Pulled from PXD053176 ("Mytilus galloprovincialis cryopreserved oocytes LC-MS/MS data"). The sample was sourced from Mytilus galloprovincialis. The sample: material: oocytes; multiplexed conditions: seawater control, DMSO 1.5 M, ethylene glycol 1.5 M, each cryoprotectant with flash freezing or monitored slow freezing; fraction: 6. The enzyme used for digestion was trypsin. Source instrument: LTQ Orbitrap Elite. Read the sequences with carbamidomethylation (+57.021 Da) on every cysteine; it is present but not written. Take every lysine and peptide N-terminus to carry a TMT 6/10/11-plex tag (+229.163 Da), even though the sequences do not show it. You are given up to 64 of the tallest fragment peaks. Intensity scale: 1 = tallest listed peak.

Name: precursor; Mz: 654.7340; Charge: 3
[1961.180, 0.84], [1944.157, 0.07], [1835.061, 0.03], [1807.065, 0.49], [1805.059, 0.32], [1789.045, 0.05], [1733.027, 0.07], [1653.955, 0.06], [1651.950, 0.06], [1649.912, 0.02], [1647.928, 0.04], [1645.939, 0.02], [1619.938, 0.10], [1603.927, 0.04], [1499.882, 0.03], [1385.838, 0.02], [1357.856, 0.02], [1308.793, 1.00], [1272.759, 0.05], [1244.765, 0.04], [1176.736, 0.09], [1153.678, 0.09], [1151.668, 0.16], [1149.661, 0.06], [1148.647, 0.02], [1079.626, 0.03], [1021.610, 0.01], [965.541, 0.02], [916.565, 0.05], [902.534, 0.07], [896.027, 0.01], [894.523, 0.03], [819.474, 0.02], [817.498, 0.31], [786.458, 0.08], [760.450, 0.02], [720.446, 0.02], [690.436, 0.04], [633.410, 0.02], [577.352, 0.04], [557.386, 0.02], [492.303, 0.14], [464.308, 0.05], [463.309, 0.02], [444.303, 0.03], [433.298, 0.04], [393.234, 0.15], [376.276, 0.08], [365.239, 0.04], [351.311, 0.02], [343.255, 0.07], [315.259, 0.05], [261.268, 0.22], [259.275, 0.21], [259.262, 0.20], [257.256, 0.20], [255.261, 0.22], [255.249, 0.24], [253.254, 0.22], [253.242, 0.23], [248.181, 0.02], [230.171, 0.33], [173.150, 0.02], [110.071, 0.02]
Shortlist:
  LTLNDKEINSK: 90%
Chemical formula: C78[13C]12H155N18[15N]3O26
Error: +1.8 ppm
Share of listed intensity explained: 15%
Protein: VWFD domain-containing protein (MGAL_10B092382A, A0A8B6HNF8)
Position in protein: 1335-1345
Protein's organism: Mytilus galloprovincialis
Measured neutral mass: 1961.180 Da
Stretches of unproven order: N4-D5
Ion assignments:
- cleaved tag, 230.171
- y10, 1619.938
- y6, 1176.736
- y1, 376.276
- b5, 786.458
- b1, 343.255
- a1, 315.259
- b7, 1272.759
- y3, 577.352
- a7, 1244.765
- y4, 690.436
- b2, 444.303
- b9, 1499.882
- b8, 1385.838
- b3, 557.386
- y5, 819.474
- y2, 463.309